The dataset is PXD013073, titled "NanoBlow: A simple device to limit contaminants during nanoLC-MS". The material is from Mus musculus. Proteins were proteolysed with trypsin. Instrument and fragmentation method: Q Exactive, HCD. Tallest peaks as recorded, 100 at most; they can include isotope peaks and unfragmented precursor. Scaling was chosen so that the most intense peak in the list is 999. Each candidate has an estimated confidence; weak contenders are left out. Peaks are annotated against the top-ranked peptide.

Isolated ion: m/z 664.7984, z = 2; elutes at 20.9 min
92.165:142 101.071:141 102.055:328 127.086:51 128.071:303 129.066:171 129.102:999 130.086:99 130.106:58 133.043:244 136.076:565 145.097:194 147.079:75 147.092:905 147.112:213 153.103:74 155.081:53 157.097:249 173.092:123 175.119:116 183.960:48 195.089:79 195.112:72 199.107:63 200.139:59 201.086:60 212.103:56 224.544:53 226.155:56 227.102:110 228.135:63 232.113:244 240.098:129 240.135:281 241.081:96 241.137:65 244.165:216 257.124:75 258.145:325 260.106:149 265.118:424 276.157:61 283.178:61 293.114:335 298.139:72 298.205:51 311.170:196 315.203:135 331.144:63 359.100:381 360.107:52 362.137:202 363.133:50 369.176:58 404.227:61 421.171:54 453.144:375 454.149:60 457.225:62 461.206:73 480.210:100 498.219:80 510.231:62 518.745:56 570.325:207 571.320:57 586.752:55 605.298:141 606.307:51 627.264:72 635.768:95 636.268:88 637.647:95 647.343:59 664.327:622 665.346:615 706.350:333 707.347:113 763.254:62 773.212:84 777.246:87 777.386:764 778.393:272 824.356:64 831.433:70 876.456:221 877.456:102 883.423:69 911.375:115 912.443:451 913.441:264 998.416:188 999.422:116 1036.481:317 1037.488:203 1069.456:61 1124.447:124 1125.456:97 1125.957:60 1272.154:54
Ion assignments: 175.119 is y1 | 404.227 is y4 | 605.298 is y6 | 706.350 is y7 | 777.386 is y8 | 876.456 is y9 | 1036.481 is y10 | 518.745 is y10++ | 293.114 is b2 | 453.144 is b3 | 510.231 is y10-NH3++ | 265.118 is a2 | 331.144 is int C[+57.0215]VA | 102.055 is imm. E | 133.043 is imm. C(cam) | 136.076 is imm. Y | 454.149 is b3 isotope | 606.307 is y6 isotope | 707.347 is y7 isotope | 778.393 is y8 isotope | 877.456 is y9 isotope | 1037.488 is y10 isotope
Hits: {"YEC[+57.0215]VATNSAGTR": "99%"}
Calculated mass: 1327.5827 Da
Precursor mass error: -0.3 ppm
Bonds covered: 7 of 11
Order not fixed by the main ion series: Y1-E2, N7-S8, A9-T11